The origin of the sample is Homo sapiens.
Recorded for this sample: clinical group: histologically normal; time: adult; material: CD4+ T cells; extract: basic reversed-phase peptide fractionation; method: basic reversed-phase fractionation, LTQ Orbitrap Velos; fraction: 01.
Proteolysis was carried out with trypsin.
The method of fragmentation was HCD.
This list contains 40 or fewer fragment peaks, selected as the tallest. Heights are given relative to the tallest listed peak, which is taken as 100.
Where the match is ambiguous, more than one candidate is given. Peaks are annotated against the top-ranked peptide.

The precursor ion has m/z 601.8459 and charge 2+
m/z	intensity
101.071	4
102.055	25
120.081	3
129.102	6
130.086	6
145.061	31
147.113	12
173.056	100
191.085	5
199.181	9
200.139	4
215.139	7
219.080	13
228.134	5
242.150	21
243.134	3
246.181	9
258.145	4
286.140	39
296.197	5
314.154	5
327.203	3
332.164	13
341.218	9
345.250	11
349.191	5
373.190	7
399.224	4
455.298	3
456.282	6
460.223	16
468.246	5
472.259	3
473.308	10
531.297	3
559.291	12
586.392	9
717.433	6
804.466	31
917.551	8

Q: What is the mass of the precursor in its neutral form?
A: First m/z − 1.00728, then × 2: 1201.677 Da.

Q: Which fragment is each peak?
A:
ion	m/z
y1	147.113
y2	246.181
y3	345.250
y4	473.308
y5	586.392
y6	717.433
y7	804.466
y8	917.551
b1	173.056
b2	286.140
b3	399.224
y1-H2O	129.102
y1-NH3	130.086
y4-H2O	455.298
y4-NH3	456.282
b4-H2O	468.246
a1	145.061
a2	258.145
int. SM-CO	191.085
int. QV-CO	200.139
int. SM	219.080
int. QV	228.134
int. IQ	242.150
int. ISM-H2O	314.154
int. QVV	327.203
int. ISM	332.164
int. IQV	341.218
int. MIQ	373.190
int. SMIQ	460.223
int. MIQV	472.259
imm Q	101.071
imm E	102.055

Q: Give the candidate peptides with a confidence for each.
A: (+43.01)-ELISMIQVVK
How sure: firm

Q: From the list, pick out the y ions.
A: y1, y2, y3, y4, y5, y6, y7 and y8.

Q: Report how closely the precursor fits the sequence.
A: The m/z calculates to 601.8443, so the error is +2.7 ppm.

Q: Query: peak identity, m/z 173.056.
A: The identity of the m/z 173.056 peak is b1: the first residue (E), charge 1+.